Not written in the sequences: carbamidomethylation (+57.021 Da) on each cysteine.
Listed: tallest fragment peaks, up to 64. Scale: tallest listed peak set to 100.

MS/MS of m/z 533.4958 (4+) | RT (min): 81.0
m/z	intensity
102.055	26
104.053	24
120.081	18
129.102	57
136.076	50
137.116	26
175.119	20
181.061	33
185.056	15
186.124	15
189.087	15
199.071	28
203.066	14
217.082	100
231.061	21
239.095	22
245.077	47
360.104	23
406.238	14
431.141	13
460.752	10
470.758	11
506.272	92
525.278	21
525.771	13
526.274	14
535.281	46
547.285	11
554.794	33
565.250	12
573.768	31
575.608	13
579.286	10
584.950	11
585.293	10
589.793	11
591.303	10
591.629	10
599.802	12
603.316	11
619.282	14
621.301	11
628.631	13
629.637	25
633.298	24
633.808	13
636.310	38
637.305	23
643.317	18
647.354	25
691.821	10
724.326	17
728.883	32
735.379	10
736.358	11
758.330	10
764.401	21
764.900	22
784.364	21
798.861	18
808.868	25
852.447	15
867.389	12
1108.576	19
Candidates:
- DEDDEAYGKPVKYDPSFR (confidence 99%)
Calculated monoisotopic mass: 2129.9542 Da | Cleavages seen: 10 of 17 | Protein match: Choline transporter-like protein 4 (SLC44A4, Q53GD3) | Location: 7-24 | Protein's organism: Homo sapiens | Precursor neutral mass: 2129.954 Da
Identified fragments:
175.119	y1
506.272	y4
621.301	y5
784.364	y6
1108.576	y9
554.794	y9^2
647.354	y11^2
728.883	y12^2
764.401	y13^2
629.637	y16^3
245.077	b2
360.104	b3
217.082	a2
431.141	int. DDEA
603.316	int. PVKYD
102.055	imm(E)
120.081	imm(F)
136.076	imm(Y)
764.900	y13^2 M+1

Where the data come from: Taxon: Homo sapiens. Proteins were subjected to digestion with trypsin. Fragmented by HCD.